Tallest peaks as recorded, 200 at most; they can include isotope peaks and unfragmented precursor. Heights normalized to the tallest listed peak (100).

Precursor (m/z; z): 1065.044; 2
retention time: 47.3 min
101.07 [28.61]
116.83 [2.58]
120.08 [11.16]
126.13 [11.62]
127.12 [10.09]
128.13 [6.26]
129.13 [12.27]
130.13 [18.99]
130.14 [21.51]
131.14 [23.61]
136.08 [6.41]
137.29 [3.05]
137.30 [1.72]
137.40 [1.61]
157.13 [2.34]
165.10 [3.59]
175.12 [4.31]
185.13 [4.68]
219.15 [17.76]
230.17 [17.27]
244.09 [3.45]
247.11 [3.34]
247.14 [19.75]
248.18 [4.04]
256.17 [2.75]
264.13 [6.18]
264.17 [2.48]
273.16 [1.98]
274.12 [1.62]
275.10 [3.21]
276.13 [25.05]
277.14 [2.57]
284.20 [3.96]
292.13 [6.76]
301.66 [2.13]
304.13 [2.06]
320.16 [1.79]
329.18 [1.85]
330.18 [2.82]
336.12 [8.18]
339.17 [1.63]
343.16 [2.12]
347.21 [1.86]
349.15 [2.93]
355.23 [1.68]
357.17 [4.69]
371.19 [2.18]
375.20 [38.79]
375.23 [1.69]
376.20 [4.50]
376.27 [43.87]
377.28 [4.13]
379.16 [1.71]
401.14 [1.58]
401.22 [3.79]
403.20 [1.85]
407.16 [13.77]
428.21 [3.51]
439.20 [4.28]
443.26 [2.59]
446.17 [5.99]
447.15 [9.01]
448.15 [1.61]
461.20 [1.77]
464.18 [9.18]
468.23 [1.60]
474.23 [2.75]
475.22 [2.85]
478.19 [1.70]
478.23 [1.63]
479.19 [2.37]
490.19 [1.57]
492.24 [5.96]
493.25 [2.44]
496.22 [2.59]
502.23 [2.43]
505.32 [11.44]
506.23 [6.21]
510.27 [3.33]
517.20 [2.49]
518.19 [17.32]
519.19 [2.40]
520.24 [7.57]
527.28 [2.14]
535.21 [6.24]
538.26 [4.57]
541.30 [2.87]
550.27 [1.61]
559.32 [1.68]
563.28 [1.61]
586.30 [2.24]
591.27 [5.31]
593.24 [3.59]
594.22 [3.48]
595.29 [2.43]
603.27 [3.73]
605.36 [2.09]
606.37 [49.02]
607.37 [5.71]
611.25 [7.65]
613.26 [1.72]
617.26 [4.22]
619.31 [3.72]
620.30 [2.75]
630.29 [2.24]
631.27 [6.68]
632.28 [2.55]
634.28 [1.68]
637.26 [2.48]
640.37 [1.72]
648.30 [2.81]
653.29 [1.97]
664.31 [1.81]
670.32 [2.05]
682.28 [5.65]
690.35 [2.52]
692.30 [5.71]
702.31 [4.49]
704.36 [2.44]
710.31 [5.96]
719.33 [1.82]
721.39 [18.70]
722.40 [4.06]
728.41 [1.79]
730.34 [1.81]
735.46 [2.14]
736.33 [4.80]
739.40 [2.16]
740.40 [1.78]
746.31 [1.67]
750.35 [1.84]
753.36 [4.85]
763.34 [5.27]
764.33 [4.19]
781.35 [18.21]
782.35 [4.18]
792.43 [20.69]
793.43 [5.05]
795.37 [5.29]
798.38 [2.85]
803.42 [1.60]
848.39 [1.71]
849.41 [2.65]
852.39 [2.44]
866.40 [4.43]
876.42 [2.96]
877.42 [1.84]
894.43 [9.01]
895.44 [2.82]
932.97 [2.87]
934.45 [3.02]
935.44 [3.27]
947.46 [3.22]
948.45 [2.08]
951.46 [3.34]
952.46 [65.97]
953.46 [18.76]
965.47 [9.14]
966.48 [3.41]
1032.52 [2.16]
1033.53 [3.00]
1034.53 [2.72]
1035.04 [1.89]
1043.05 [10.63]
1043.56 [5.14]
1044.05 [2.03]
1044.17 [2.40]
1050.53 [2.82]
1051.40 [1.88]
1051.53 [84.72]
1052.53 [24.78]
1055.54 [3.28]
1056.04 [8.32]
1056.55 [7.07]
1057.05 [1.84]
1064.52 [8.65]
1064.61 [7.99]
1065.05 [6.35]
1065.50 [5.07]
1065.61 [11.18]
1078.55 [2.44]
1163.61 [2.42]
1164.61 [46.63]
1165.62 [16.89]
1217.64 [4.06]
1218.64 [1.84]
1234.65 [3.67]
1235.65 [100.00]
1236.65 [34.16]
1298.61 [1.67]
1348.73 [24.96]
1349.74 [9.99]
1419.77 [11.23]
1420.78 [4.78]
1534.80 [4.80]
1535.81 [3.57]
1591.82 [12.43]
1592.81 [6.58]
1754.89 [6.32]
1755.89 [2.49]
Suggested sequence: VFQYGDAIAIVC[Carbamidomethyl]ADTEK[TMT6plex]
Certainty: 0.99
Modified residues: carbamidomethylation on C12 and a TMT 6/10/11-plex tag on K17
Calculated mass: 2128.0713 Da
Cleavages seen: 15 of 16
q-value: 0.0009
Measured neutral mass: 2128.073 Da
Residues the ladder does not order: V1-F2
Marked peaks: 101.07 immonium Q, 120.08 immonium F, 126.13 reporter ion, 127.12 reporter ion, 128.13 reporter ion, 129.13 reporter ion, 130.13 reporter ion, 130.14 reporter ion, 131.14 reporter ion, 136.08 immonium Y, 157.13 int(AI-CO), 185.13 int(AI), 219.15 a2, 230.17 intact tag, 244.09 int(GDA), 247.14 b2, 256.17 int(AIA), 264.13 int(QY-CO), 276.13 int(FQ), 277.14 int(FQ) 13C, 284.20 int(AIV), 292.13 int(QY), 336.12 int(YGD), 347.21 a3, 349.15 int(QYG), 357.17 int(GDAI), 371.19 int(DAIA), 375.20 b3, 376.20 b3 13C, 376.27 y1, 377.28 y1 13C, 407.16 int(YGDA), 439.20 int(FQY), 446.17 int(VC[Carbamidomethyl]AD), 448.15 int(C[Carbamidomethyl]ADT), 464.18 int(QYGD), 496.22 int(FQYG), 505.32 y2, 510.27 a4, 538.26 b4, 595.29 b5, 606.37 y3, 607.37 y3 13C, 692.30 b6-H2O, 704.36 y4-NH3, 710.31 b6, 721.39 y4, 722.40 y4 13C, 753.36 a7, 763.34 b7-H2O, 764.33 b7-NH3, 781.35 b7, 782.35 b7 13C, 792.43 y5, 793.43 y5 13C, 876.42 b8-H2O, 894.43 b8, 895.44 b8 13C, 932.97 y15-H2O(2+), 934.45 y6-H2O, 935.44 y6-NH3, 947.46 b9-H2O, 948.45 b9-NH3, 952.46 y6, 953.46 y6 13C, 965.47 b9, 966.48 b9 13C, 1033.53 y7-H2O, 1034.53 y7-H2O 13C, 1051.53 y7, 1052.53 y7 13C, 1056.04 parent-H2O(2+), 1056.55 parent-H2O(2+) 13C, 1057.05 parent-H2O(2+) 13C2, 1078.55 b10, 1164.61 y8, 1165.62 y8 13C, 1217.64 y9-H2O, 1218.64 y9-H2O 13C, 1235.65 y9, 1236.65 y9 13C, 1348.73 y10, 1349.74 y10 13C, 1419.77 y11, 1420.78 y11 13C, 1534.80 y12, 1535.81 y12 13C, 1591.82 y13, 1592.81 y13 13C, 1754.89 y14, 1755.89 y14 13C

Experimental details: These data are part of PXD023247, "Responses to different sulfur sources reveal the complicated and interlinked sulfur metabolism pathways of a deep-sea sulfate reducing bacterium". Sample source (organism): Oceanidesulfovibrio marinus. Recorded for this sample: run type: fraction series; strain: CS1; material: cells. Peptides were produced with trypsin as the protease. Which instrument and fragmentation? Q Exactive Plus and HCD.